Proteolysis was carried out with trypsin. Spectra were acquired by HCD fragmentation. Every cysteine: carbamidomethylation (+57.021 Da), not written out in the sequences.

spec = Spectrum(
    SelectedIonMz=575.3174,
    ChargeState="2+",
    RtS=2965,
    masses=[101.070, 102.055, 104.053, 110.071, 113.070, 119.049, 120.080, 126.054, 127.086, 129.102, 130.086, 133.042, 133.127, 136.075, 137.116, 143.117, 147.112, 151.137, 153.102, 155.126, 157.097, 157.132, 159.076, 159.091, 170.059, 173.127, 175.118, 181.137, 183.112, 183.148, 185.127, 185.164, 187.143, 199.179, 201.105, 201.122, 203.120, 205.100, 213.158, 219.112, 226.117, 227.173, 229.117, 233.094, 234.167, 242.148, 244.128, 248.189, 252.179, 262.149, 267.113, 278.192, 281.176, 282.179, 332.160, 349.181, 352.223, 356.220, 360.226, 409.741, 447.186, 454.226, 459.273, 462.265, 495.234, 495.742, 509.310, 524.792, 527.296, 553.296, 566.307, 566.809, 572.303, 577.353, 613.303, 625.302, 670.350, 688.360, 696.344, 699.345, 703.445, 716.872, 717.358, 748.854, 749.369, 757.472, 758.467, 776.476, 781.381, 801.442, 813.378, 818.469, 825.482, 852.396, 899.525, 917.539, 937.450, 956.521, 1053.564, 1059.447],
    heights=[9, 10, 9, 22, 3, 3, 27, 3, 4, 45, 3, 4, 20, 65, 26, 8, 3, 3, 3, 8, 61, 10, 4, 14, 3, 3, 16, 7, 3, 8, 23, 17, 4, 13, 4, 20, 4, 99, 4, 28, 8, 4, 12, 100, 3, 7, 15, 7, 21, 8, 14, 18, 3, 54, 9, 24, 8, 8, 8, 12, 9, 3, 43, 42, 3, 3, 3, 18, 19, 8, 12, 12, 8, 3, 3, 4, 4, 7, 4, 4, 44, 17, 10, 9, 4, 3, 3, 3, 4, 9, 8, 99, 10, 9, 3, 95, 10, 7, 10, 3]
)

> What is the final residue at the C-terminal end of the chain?
Residue: arginine (R).

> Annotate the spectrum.
y1 +R: 175.118
y2 +S: 262.149
y3 +S: 349.181
y4 +L: 462.265
y6 +KL: 703.445
y6^2+: 352.223
y7 +D: 818.469
y7^2+: 409.741
y8 +V: 917.539
y8^2+: 459.273
y9^2+ +M: 524.792
b2 +TM: 233.094
b3 +V: 332.160
b4 +D: 447.186
b6 +KL: 688.360
b7 +L: 801.442
y8-18: 899.525
b6-18: 670.350
a2: 205.100
p-18^2+: 566.307
p-17^2+: 566.809
LS-28 internal: 173.127
LS-18 internal: 183.112
LL-28 internal: 199.179
LS internal: 201.122
LL internal: 227.173
DK internal: 244.128
immonium M: 104.053

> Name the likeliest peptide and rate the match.
TMVDKLLSSR
Certainty: 99%
Not ruled out: n/a

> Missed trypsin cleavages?
Count: 1. Location: after K5.